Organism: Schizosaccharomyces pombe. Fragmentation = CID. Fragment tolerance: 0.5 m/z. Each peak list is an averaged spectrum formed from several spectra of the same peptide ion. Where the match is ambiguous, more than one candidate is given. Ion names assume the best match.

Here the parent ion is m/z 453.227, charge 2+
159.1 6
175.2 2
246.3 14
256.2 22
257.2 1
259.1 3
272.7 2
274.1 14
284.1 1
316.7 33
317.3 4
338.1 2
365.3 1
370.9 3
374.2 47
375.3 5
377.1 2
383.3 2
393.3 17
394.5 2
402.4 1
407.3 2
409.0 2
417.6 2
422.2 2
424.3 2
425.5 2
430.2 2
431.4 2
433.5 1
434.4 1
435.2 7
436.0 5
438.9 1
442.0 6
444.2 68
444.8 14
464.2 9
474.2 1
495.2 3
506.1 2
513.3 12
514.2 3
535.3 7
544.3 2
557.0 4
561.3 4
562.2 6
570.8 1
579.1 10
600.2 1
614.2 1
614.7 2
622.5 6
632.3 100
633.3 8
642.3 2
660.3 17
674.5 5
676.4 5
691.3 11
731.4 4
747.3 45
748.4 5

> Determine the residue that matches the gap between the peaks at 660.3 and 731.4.
The peaks are 71.1 apart, matching alanine (A) with residue mass 71.0.

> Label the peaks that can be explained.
{"y1": 175.2, "y2": 246.3, "y3": 393.3, "y4": 464.2, "y5": 535.3, "y6": 632.3, "y6^2+": 316.7, "y7": 747.3, "y7^2+": 374.2, "b2": 159.1, "b3": 274.1, "b6": 513.3, "b7": 660.3, "b8": 731.4, "b3-H2O": 256.2, "b6-H2O": 495.2, "b7-H2O": 642.3, "p-H2O^2+": 444.2, "b6 isotope": 514.2, "y6 isotope": 633.3, "y7 isotope": 748.4}

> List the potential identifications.
* ASDPAAFAR (99%)

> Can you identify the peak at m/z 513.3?
The ion observed at m/z 513.3 is b6. It represents the first 6 residues (ASDPAA), charge 1+.

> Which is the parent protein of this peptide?
Multifunctional tryptophan biosynthesis protein (trp1, Q92370), residues 508 to 516.